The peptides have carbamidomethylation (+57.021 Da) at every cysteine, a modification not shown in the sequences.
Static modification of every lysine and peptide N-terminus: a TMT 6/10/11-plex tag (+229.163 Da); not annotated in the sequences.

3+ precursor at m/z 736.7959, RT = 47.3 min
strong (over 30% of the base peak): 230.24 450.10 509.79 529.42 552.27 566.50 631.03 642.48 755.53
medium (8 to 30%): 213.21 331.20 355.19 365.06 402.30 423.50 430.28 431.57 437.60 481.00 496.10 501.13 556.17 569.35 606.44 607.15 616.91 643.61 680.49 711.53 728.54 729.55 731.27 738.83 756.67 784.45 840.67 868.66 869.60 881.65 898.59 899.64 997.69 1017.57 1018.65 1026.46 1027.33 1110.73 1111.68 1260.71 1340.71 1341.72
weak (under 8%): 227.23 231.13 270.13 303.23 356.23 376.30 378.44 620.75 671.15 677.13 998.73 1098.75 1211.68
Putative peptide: TVVILIETPDGIPVKR (near certain)
Mods: only the fixed ones
Calculated monoisotopic mass: 2207.3659 Da
Protein match: Complement C3 (C3, P01027)
Position in protein: 163-178
Species: Mus musculus
Order not fixed by the main ion series: P9-D10, G11-I12, P13-K15
Fragment assignments: 450.10 = y(6)++, 642.48 = b(4), 529.42 = b(3), 755.53 = b(5), 365.06 = y(4)++ or y(8)-H2O+++, 430.28 = b(2), 556.17 = y(8)++, 1110.73 = y(8), 898.59 = y(6), 728.54 = y(4), 711.53 = y(4)-NH3, 331.20 = b(1), 643.61 = b(4) 13C, 997.69 = b(7), 1111.68 = y(8) 13C, 868.66 = b(6), 606.44 = y(9)++, 402.30 = a(2), 784.45 = y(12)++, 840.67 = y(13)++ or a(6), 729.55 = y(4) 13C, 899.64 = y(6) 13C, 1017.57 = b(15)++, 1340.71 = y(10), 869.60 = b(6) 13C, 1341.72 = y(10) 13C, 1098.75 = b(8), 998.73 = b(7) 13C, 671.15 = y(10)++, 303.23 = a(1), 1211.68 = y(9), 378.44 = b(5)++

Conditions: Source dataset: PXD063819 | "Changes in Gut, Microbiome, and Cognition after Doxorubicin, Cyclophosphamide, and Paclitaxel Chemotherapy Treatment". The sample comes from Mus musculus. The proteins were cleaved with trypsin. The peptides were measured on Orbitrap Eclipse. Low-resolution MS/MS; allow 0.5 m/z on fragment masses.